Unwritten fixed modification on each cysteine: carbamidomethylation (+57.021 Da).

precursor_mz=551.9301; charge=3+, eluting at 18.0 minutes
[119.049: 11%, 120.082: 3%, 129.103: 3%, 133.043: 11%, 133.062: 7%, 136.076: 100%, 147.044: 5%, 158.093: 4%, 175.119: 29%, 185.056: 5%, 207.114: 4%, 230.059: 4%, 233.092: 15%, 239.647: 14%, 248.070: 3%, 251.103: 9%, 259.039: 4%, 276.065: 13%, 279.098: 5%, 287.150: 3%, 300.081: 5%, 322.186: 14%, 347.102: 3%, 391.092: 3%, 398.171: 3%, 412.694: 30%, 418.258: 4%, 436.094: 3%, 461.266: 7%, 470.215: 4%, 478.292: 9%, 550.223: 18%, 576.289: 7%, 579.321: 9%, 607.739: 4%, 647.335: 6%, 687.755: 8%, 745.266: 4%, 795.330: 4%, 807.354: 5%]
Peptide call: HEERQDE(me)HGFISR - doubtful, 35%
Precursor neutral mass: 1652.768 Da
Matched peaks: 175.119: y1, 579.321: y5, 795.330: b6, 158.093: y1-NH3, 398.171: b6^2, 120.082: immonium F

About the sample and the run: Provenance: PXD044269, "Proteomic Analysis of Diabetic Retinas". Organism of origin: Mus musculus. Digestion enzyme: trypsin. Peptides were fragmented with HCD and the spectra were recorded on LTQ Orbitrap Velos.